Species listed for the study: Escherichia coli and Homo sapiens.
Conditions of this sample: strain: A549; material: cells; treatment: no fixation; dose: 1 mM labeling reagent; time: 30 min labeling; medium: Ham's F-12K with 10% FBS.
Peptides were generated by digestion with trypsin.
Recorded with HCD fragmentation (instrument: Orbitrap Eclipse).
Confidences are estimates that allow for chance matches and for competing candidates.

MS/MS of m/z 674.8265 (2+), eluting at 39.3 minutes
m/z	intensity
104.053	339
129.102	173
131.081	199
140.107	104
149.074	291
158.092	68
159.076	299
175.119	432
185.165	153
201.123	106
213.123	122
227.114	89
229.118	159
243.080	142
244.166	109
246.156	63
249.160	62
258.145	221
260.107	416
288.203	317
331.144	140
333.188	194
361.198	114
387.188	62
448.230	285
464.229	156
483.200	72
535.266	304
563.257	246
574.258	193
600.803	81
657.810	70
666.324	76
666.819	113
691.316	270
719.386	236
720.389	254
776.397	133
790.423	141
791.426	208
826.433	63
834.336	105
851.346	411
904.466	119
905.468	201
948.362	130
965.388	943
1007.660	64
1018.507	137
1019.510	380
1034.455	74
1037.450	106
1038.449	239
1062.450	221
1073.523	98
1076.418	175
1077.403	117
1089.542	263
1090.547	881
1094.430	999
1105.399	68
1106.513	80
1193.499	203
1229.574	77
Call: MQANNAK[+56.0262]AMSAR
Confidence in the match: good
Not ruled out: n/a
Mods: propionylation on K7
Chemical formula: C53H93N19O18S2
Bonds covered: 10 of 11
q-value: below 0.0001
Protein: Large ribosomal subunit protein eL29 (RPL29, P47914)
Position in protein: 57-68
Fragment matches: imm(M) at 104.053, y1-NH3+ at 158.092, y1+ at 175.119, b2-NH3+ at 243.080, y2+ at 246.156, b2+ at 260.107, b3+ at 331.144, y3+ at 333.188, y4+ at 464.229, y5+ at 535.266, y6+ at 719.386, y7+ at 790.423, y8+ at 904.466, y9+ at 1018.507, y10+ at 1089.542